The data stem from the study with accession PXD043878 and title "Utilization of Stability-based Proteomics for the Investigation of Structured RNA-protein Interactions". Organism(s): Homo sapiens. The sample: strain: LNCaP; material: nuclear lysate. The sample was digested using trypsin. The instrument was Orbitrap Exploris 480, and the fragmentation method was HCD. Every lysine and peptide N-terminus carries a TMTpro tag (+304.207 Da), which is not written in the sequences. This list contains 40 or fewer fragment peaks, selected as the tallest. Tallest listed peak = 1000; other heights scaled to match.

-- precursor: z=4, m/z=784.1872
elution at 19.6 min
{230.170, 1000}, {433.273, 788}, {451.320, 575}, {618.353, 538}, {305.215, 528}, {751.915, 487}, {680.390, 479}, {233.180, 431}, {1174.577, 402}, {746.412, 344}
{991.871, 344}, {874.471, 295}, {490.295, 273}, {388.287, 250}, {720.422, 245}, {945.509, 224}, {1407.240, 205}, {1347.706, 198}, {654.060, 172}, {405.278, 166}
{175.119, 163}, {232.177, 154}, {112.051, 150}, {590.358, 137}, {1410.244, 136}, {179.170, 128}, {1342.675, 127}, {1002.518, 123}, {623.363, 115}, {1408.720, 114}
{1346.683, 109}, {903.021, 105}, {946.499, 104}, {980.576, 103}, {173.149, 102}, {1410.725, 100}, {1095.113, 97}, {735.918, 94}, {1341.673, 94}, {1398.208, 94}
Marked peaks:
m/z 451.320: y1+ +K
m/z 623.363: y3+ +GD
m/z 680.390: y4+ +G
m/z 735.918: y8++
m/z 654.060: y10+++ +GK
m/z 1095.113: y13++ +GGD
m/z 433.273: b1+ +Q
m/z 490.295: b2+ +G
m/z 618.353: b3+ +Q
m/z 746.412: b4+ +Q
m/z 874.471: b5+ +Q
m/z 945.509: b6+ +A
m/z 1174.577: b9+ +GGD
m/z 405.278: a1+
m/z 590.358: a3+
m/z 720.422: GKTE internal
m/z 305.215: intact tag
Peptide: QGQQQAGGDGKTEQKGGDK (0.99)
Calculated mass: 3132.7270 Da
Bonds covered: 11 of 18
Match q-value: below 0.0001
Source protein: Isoform 2 of Heterogeneous nuclear ribonucleoprotein U (HNRNPU, Q00839-2)
Residues: 205-223
Observed mass: 3132.720 Da